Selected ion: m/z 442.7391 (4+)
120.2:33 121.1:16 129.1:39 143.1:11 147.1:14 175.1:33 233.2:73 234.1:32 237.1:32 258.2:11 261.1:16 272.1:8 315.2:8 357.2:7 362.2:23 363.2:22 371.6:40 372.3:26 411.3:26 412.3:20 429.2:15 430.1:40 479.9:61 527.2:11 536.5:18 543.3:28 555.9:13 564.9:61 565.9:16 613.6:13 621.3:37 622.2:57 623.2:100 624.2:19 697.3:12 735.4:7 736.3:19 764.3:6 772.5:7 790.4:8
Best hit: GEKDIPGLTDNTVPRR
Posterior probability: 0.99
PTMs: none
Chemical formula: C74H126N24O26
Mass error: -0.1 ppm
Bond coverage: 9 of 15
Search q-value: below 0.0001
Peak labels:
y1: 175.1
b5++: 272.1
b3: 315.2
y3-NH3: 411.3
y7++: 429.2
b4: 430.1
y8++: 479.9
y4: 527.2
y9++: 536.5
b5: 543.3
y10-H2O++: 555.9
y10++: 564.9
y11++: 613.6
b12++: 621.3
b7: 697.3

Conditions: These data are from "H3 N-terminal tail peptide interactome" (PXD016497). Sample origin: Xenopus laevis. Digestion of the proteins employed trypsin. The spectra come from Orbitrap Fusion, and fragmentation was by HCD. Fragment m/z values are accurate only to about 0.5.